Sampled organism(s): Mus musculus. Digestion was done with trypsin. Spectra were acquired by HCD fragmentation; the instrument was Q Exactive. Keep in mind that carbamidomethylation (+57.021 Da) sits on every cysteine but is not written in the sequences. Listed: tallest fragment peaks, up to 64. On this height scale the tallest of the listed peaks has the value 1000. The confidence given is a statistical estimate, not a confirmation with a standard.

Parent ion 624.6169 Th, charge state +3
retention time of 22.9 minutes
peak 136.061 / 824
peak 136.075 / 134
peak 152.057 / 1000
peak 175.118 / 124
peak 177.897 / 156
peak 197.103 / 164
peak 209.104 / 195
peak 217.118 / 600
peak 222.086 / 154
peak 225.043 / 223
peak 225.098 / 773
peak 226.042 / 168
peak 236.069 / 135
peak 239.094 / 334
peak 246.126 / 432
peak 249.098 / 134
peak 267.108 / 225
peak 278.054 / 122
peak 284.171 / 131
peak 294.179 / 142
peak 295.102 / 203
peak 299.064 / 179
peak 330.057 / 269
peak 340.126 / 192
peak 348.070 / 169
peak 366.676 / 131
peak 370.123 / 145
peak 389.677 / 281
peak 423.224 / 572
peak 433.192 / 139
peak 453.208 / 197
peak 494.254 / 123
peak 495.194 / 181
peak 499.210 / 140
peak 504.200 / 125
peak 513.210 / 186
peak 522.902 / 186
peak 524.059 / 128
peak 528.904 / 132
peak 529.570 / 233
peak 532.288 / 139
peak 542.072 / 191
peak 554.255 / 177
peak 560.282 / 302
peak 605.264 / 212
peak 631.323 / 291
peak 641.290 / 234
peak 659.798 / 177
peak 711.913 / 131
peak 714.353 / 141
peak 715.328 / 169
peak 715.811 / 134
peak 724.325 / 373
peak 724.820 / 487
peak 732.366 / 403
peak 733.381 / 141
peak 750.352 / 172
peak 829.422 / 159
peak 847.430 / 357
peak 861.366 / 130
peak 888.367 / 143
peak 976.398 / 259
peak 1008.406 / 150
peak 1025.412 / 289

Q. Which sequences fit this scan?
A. HSDITSHSCPPVEHATP (99%)

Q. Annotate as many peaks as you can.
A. 225.098 is b2; 217.118 is y2; 423.224 is internal PPVE; 724.820 is b13++ isotope; 732.366 is y7-H2O; 724.325 is b13++; 847.430 is y8; 560.282 is internal PPVEH; 631.323 is internal PPVEHA; 1025.412 is b9; 389.677 is b7++; 641.290 is b6; 453.208 is b4; 340.126 is b3; 513.210 is b9++; 659.798 is b12++; 554.255 is b5; 197.103 is a2; 829.422 is y8-H2O; 294.179 is internal PPV; 433.192 is b8++; 504.200 is b9-H2O++

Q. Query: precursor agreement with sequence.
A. The calculated value is m/z 624.6162, and the resulting error is +1.1 ppm.

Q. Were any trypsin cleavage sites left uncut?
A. No missed sites.